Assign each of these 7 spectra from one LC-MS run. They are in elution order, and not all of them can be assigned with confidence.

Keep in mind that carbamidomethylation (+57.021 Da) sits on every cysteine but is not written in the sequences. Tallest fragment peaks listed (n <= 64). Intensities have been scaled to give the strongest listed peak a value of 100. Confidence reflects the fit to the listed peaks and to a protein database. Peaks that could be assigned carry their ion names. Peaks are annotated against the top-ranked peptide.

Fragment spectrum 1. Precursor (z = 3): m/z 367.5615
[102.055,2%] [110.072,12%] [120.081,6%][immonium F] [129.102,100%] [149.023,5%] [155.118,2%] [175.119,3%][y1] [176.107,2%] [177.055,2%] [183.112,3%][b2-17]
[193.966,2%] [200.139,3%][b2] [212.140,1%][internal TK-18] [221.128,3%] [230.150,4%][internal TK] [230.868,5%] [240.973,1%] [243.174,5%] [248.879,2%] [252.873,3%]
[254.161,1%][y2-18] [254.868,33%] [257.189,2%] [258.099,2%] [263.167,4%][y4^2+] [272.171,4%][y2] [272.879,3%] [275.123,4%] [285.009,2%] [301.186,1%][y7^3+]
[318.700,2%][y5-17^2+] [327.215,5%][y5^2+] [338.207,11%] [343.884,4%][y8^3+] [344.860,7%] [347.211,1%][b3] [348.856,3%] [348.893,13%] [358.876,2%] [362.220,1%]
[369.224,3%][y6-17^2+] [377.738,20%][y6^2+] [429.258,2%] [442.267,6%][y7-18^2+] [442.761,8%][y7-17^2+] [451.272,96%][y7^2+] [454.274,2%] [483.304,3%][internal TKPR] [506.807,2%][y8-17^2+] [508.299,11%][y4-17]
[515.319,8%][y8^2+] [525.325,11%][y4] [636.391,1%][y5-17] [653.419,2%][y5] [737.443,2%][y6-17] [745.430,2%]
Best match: AKFTKPRPR 0.99

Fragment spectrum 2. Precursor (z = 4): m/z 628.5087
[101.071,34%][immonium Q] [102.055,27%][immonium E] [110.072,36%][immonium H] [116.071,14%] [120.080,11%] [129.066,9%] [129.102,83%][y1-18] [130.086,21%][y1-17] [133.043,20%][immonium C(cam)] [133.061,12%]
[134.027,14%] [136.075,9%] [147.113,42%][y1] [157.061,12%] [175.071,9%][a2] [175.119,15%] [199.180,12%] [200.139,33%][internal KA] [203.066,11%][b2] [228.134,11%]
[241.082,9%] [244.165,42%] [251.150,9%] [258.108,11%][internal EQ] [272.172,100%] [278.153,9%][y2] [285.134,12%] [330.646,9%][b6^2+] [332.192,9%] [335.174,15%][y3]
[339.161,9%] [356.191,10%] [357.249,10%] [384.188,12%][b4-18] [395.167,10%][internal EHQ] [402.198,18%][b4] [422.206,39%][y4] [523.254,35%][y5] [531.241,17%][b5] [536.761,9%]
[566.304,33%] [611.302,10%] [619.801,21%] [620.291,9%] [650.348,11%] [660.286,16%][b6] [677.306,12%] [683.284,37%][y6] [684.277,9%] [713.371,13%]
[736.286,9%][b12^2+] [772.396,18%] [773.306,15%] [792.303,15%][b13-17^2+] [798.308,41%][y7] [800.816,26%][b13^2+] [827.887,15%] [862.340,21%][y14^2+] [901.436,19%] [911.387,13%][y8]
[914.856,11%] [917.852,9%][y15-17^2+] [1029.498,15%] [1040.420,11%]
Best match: SDKAEEQCQ(+0.98)EHQELDCTSGMK 0.55; or SDKAEEQCQEHQ(+0.98)ELDCTSGMK 0.30; or SDKAEEQ(+0.98)CQEHQELDCTSGMK 0.10

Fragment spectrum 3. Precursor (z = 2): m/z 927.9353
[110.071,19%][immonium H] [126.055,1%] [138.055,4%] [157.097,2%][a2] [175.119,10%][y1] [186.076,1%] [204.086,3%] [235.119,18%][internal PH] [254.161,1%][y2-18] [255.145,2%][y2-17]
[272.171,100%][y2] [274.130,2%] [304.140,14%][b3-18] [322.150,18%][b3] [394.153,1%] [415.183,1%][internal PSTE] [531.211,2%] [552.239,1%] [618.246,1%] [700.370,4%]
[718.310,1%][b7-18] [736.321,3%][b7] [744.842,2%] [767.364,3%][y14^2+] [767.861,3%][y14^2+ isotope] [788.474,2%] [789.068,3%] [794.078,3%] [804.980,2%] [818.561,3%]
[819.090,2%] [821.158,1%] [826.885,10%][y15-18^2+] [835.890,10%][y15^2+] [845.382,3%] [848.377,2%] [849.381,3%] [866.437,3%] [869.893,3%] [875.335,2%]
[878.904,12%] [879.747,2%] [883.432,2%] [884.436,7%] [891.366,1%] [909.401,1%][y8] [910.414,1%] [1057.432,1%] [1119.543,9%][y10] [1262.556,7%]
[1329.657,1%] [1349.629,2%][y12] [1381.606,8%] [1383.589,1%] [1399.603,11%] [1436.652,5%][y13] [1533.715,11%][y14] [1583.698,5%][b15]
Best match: SPHPSTEPLGYSSQDPR 0.95

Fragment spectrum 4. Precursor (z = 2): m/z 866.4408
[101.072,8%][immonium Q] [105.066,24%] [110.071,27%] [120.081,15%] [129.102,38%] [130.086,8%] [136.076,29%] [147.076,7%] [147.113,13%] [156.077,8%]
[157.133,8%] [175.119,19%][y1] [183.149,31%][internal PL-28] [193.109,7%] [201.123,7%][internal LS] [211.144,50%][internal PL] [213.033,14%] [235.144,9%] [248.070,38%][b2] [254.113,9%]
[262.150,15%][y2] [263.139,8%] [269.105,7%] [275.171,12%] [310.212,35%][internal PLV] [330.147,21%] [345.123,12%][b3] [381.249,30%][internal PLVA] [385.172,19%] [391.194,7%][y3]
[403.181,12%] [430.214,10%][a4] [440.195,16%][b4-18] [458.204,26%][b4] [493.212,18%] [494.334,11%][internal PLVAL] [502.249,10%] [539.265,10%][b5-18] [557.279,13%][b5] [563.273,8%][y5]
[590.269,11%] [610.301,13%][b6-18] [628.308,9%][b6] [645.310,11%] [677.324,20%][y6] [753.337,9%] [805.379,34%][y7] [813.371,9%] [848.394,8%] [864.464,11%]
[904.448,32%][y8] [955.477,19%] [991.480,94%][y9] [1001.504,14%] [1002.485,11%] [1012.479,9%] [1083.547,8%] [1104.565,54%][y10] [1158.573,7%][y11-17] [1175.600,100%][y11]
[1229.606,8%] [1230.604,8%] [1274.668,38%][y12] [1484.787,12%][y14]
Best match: SCPLVALSVQNTAESR 0.99

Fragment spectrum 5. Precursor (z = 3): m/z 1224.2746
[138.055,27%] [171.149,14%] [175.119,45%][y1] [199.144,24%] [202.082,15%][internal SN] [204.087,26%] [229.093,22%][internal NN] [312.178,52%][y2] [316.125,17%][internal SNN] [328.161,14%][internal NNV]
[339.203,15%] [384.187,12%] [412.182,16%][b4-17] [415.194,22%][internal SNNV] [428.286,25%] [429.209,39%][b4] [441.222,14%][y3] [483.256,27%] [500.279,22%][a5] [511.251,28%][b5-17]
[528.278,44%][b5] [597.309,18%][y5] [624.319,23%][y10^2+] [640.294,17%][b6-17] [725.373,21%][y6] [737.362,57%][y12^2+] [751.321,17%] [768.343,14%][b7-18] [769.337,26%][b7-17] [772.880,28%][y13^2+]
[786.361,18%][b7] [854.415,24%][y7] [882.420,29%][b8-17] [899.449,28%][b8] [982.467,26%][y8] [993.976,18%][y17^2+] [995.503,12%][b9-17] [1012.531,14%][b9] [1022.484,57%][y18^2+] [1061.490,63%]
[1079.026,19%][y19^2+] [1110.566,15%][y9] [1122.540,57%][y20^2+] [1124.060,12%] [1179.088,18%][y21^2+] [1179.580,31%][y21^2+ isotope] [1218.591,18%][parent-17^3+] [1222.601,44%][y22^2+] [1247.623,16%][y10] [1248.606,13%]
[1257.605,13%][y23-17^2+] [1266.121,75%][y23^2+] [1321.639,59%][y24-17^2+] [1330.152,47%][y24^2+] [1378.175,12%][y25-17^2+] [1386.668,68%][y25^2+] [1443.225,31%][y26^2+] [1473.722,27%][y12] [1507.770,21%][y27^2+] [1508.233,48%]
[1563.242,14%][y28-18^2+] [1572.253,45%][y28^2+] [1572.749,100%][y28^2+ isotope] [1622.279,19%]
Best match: LSNNVEELLQSSLSLGGQEQAPEHKQEQGVEHR 0.99

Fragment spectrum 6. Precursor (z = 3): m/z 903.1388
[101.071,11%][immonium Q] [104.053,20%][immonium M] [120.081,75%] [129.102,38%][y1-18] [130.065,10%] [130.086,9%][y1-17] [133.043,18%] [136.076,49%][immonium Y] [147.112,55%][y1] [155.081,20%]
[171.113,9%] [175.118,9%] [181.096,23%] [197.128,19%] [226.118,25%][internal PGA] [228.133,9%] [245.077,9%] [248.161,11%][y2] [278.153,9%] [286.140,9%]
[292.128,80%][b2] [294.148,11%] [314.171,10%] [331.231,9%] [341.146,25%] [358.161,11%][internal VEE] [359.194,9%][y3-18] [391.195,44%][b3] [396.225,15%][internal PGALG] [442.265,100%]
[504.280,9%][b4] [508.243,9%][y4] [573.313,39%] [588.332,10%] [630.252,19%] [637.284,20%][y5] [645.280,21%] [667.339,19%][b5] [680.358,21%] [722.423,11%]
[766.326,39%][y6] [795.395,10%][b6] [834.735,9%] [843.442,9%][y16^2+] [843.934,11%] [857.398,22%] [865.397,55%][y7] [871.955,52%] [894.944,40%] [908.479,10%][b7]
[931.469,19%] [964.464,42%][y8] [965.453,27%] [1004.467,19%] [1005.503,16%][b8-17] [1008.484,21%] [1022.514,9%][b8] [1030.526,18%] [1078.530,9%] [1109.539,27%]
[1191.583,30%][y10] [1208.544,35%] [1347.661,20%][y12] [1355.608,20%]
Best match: YQVLYQLNPGALGVNLVVEEMETK 0.99

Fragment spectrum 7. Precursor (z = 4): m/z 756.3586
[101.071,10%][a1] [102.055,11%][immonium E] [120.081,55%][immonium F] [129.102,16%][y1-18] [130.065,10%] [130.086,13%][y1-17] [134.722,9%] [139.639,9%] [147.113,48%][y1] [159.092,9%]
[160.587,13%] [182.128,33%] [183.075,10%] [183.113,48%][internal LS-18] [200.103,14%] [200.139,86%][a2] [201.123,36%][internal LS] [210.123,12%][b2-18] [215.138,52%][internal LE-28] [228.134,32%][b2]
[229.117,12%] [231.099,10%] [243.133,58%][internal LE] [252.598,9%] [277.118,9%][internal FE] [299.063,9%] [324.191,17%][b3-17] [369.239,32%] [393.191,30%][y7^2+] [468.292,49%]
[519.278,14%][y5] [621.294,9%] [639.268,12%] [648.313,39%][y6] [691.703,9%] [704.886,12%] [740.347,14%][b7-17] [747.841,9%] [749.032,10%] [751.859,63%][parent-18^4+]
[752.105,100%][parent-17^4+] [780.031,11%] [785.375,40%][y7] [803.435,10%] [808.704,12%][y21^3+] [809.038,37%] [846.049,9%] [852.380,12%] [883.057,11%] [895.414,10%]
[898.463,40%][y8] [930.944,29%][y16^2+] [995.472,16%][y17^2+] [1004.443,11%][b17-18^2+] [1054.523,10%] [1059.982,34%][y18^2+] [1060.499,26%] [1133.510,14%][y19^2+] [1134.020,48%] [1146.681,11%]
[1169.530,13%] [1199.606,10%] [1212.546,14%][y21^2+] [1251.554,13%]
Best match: QVLEESAFEEMERDFQGVLHELSGDK 0.90

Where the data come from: Sample origin: Homo sapiens. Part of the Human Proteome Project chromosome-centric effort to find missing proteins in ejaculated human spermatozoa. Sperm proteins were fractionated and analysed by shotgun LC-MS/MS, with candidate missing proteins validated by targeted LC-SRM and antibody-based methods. Experimental condition: material: ejaculated spermatozoa. The proteins underwent trypsin digestion. Fragmentation = HCD.